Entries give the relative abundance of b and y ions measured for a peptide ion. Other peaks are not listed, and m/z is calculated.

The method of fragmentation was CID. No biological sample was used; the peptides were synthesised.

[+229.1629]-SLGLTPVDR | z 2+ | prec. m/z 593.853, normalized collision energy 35
175.119	24	y1
290.146	5	y2
317.202	22	b1
350.703	2	y6^2
389.214	1	y3
430.286	19	b2
486.267	25	y4
487.308	31	b3
587.315	8	y5
600.392	27	b4
700.399	13	y6
701.440	86	b5
757.420	37	y7
870.504	28	y8
897.561	16	b7
1012.588	100	b8

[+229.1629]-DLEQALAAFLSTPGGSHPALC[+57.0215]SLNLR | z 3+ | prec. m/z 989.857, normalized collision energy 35
288.203	1	y2
345.197	7	b1
402.246	5	y3
438.242	1	y7^2
458.281	11	b2
473.761	11	y8^2
515.330	6	y4
522.287	13	y9^2
587.324	19	b3
590.816	10	y10^2
602.362	11	y5
662.843	6	y12^2
691.354	8	y13^2
715.382	23	b4
739.880	42	y14^2
762.393	24	y6
786.419	54	b5
790.404	14	y15^2
833.920	12	y16^2
875.477	17	y7
890.462	15	y17^2
899.504	49	b6
946.514	26	y8
963.002	71	b17^2
963.996	42	y18^2
970.541	33	b7
999.515	10	y19^2
1035.033	6	y20^2
1041.578	56	b8
1043.567	100	y9
1047.047	18	b19^2
1103.589	17	b20^2
1127.094	8	y22^2
1180.625	13	y10
1183.604	13	b21^2
1188.646	27	b9
1191.123	7	y23^2
1227.120	1	b22^2
1255.645	4	y24^2
1267.658	5	y11
1283.662	11	b23^2
1301.730	20	b10
1312.187	4	y25^2
1324.679	6	y12
1340.684	8	b24^2
1381.700	6	y13
1388.762	11	b11
1397.226	18	b25^2
1478.753	93	y14
1489.810	5	b12
1579.801	14	y15
1666.833	11	y16
1700.906	1	b15
1779.917	2	y17
1787.938	6	b16
1926.985	2	y18
1998.023	1	y19

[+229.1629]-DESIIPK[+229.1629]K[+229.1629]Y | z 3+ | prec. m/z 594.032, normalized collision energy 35
182.081	2	y1
345.197	11	b1
448.802	2	y3^2
474.240	17	b2
497.328	100	y4^2
539.339	27	y2
553.871	26	y5^2
561.272	17	b3
610.413	3	y6^2
621.379	11	b7^2
653.929	32	y7^2
674.356	34	b4
718.450	25	y8^2
787.440	43	b5
896.597	2	y3
993.650	25	y4
1106.734	3	y5
1219.818	1	y6

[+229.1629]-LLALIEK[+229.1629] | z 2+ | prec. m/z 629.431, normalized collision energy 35
343.254	73	b1
376.276	64	y1
456.338	77	b2
458.307	1	y6^2
505.318	61	y2
527.375	100	b3
618.402	45	y3
640.460	70	b4
731.486	79	y4
753.544	44	b5
802.524	90	y5
882.586	41	b6
915.608	85	y6

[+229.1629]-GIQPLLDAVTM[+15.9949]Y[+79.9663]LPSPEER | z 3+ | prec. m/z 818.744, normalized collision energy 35
287.192	1	b1
304.162	2	y2
400.276	3	b2
414.217	1	y7^2
433.204	3	y3
528.334	16	b3
530.257	31	y4
609.249	6	y9^2
617.289	11	y5
625.387	4	b4
659.773	20	y10^2
709.307	5	y11^2
714.342	100	y6
738.471	15	b5
744.826	15	y12^2
802.339	32	y13^2
827.426	13	y7
851.555	14	b6
858.881	2	y14^2
915.423	2	y15^2
963.950	6	y16^2
966.582	11	b7
1037.619	15	b8
1070.455	13	y8
1084.521	4	y18^2
1136.688	50	b9
1217.491	5	y9
1237.735	13	b10
1318.538	8	y10
1740.885	1	b13

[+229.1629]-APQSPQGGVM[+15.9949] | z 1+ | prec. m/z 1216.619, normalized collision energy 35
526.319	15	b3
604.276	18	y6
613.351	28	b4
691.308	12	y7
838.462	16	b6
895.484	10	b7
916.419	97	y9
952.505	20	b8
1051.573	100	b9

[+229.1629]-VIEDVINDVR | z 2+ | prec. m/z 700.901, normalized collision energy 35
274.187	68	y2
329.239	11	b1
442.323	6	b2
571.365	8	b3
616.341	2	y5
686.392	38	b4
715.410	29	y6
785.461	16	b5
830.437	6	y7
898.545	11	b6
959.479	6	y8
1012.588	4	b7
1072.563	16	y9
1127.615	100	b8
1226.683	4	b9

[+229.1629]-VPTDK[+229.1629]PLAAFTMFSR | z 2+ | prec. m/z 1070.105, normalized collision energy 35
329.239	7	b1
641.308	3	y5
642.366	25	b4
676.421	1	b9^2
749.426	83	y11^2
788.376	2	y6
800.479	2	b11^2
806.940	2	y12^2
857.463	3	y13^2
859.413	4	y7
865.999	3	b12^2
905.990	100	y14^2
930.450	3	y8
939.534	2	b13^2
983.050	2	b14^2
999.624	6	b5
1043.534	2	y9
1140.587	16	y10
1209.761	1	b7
1280.798	2	b8
1351.835	1	b9
1497.845	35	y11
1498.903	20	b10
1612.872	1	y12
1810.972	28	y14
1965.092	1	b14

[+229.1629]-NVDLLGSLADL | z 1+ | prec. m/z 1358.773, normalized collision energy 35
443.282	5	b2
558.308	53	b3
671.393	30	b4
784.477	46	b5
841.498	22	b6
928.530	32	b7
1041.614	33	b8
1112.651	53	b9
1227.678	100	b10

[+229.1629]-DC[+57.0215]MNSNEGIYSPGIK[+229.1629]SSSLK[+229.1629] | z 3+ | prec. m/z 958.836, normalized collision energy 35
345.197	8	b1
376.276	12	y1
489.360	6	y2
505.228	8	b2
554.361	10	y6^2
576.392	6	y3
610.903	4	y7^2
636.268	9	b3
639.413	4	y8^2
663.424	11	y4
687.940	100	y9^2
731.456	43	y10^2
750.311	43	b4
812.987	34	y11^2
837.343	9	b5
869.529	4	y12^2
898.040	41	y13^2
951.386	5	b6
962.561	1	y14^2
1019.583	8	y15^2
1063.099	32	y16^2
1080.429	22	b7
1106.543	9	b16^2
1107.714	20	y6
1120.120	16	y17^2
1137.450	23	b8
1150.059	2	b17^2
1185.641	8	y18^2
1193.575	5	b18^2
1220.798	8	y7
1250.534	36	b9
1265.656	14	y19^2
1277.819	6	y8
1374.872	31	y9
1413.598	14	b10
1461.904	10	y10
1500.630	16	b11
1624.967	6	y11
1767.788	3	b14

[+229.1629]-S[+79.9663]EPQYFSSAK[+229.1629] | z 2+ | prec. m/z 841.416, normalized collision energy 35
376.276	12	y1
397.169	12	b1
447.313	7	y2
526.211	14	b2
534.345	10	y3
578.814	2	y8^2
621.377	22	y4
623.264	2	b3
751.323	8	b4
768.445	22	y5
914.386	10	b5
931.509	13	y6
1059.567	2	y7
1061.454	11	b6
1156.620	100	y8
1285.663	21	y9
1306.555	2	b9

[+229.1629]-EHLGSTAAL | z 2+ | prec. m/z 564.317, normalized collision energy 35
333.692	4	b4^2
377.208	3	b5^2
427.732	12	b6^2
463.251	57	b7^2
496.272	6	b2
498.769	100	b8^2
519.277	1	y6
609.356	4	b3
632.361	2	y7
666.377	3	b4
753.409	3	b5
854.457	1	b6
925.494	2	b7

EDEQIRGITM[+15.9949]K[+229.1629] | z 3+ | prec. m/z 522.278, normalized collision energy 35
245.077	2	b2
262.159	9	y2^2
312.683	55	y3^2
369.225	3	y4^2
374.119	2	b3
376.276	32	y1
386.185	3	b6^2
397.736	13	y5^2
414.696	1	b7^2
471.238	9	b8^2
475.786	100	y6^2
502.178	10	b4
532.328	53	y7^2
595.280	5	b10^2
596.358	21	y8^2
615.262	5	b5
624.359	51	y3
660.879	16	y9^2
718.392	3	y10^2
771.363	2	b6
794.464	2	y5
828.385	1	b7
941.469	4	b8

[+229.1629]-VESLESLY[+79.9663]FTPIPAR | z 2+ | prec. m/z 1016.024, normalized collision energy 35
329.239	16	b1
343.209	28	y3
401.235	2	y7^2
456.293	11	y4
458.281	56	b2
522.749	5	y8^2
545.313	18	b3
553.346	23	y5
579.291	1	y9^2
622.807	8	y10^2
654.393	20	y6
658.397	21	b4
687.329	10	y11^2
787.440	73	b5
801.462	18	y7
851.908	24	y14^2
874.472	25	b6
987.556	100	b7
1044.491	30	y8
1157.575	20	y9
1230.586	19	b8
1244.608	54	y10
1373.650	10	y11
1377.654	17	b9
1478.702	5	b10
1486.734	7	y12
1573.766	45	y13
1575.755	6	b11
1688.839	21	b12
1702.809	10	y14
1785.891	2	b13
1856.928	9	b14